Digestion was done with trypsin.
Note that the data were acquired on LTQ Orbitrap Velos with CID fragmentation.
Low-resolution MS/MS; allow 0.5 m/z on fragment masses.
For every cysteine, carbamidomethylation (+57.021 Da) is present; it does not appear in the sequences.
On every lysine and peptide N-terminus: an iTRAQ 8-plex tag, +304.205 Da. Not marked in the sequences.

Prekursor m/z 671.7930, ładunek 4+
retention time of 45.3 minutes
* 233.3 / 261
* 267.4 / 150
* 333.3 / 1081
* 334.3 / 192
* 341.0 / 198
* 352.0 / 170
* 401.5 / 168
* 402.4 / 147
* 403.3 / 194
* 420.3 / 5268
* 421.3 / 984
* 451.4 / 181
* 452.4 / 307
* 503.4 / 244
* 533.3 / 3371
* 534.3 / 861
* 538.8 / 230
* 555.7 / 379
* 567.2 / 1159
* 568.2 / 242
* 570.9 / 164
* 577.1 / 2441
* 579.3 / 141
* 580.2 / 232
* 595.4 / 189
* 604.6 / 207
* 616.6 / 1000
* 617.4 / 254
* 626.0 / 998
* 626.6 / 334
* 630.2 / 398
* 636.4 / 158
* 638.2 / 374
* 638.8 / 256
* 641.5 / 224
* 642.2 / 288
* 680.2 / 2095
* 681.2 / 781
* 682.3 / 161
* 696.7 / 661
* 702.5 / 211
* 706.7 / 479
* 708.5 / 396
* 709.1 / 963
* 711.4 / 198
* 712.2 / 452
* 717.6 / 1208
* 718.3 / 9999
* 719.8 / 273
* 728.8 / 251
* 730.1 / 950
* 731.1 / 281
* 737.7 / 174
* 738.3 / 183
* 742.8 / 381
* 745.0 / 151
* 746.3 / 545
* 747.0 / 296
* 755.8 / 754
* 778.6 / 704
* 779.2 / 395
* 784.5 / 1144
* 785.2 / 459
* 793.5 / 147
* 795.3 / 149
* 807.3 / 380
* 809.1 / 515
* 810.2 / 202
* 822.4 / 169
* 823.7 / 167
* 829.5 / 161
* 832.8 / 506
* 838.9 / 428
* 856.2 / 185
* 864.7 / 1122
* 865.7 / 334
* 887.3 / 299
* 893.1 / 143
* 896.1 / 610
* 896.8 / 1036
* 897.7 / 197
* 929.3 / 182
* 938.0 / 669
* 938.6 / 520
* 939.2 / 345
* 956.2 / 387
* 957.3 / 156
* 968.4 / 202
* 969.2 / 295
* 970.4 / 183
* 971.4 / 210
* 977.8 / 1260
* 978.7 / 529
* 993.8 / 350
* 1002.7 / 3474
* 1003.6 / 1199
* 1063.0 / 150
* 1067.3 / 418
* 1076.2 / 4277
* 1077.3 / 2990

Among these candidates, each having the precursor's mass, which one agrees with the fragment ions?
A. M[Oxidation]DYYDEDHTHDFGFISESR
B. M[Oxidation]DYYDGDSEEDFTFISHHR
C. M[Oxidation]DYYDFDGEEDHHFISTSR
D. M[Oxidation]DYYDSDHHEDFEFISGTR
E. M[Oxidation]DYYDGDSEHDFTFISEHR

Answer: D

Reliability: near certain
Interpreted peaks:
| m/z | ion |
|---|---|
| 718.3 | b14+++ |
| 420.3 | y4 |
| 1076.2 | b14++ |
| 1002.7 | b13++ |
| 533.3 | y5 |
| 577.1 | b11+++ |
| 680.2 | y6 |
| 977.8 | y16++ |
| 567.2 | b2 |
| 864.7 | b11++ |
| 333.3 | y3 |
| 896.8 | y15++ |
| 626.0 | b12+++ |
| 421.3 | y4 M+1 |
| 730.1 | b3 |
| 534.3 | y5 M+1 |
| 681.2 | y6 M+1 |
| 838.9 | y14++ |
| 742.8 | b9++ |
| 807.3 | b10++ |
| 452.4 | b1 |
| 731.1 | b3 M+1 |
| 568.2 | b2 M+1 |